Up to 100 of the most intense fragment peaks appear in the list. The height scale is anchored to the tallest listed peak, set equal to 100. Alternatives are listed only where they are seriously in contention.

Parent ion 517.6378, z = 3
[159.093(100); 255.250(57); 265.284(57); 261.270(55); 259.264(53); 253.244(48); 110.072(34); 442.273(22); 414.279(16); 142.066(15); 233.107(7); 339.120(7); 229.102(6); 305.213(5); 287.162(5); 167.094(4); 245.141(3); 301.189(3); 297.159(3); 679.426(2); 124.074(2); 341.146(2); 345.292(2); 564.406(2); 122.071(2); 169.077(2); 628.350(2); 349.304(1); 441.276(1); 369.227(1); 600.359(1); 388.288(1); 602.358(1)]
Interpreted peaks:
110.072	Imm-H
159.093	Imm-W
305.213	cleaved tag
414.279	a1
442.273	b1
564.406	y2
600.359	a2
628.350	b2
679.426	y3
Peptide call: [TMTpro]-HWMLDK[TMTpro]L
Estimated confidence: very weak, 35%

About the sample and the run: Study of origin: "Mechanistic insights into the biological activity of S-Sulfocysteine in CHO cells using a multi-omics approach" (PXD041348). The sample was obtained from Cricetulus griseus. Conditions of this sample: run type: fraction series; strain: CHO-K1 GS; material: cells; extract: tryptic peptides, high pH reversed-phase fraction; fraction: fraction 4. The digest was prepared with trypsin. Spectrometer: timsTOF Pro.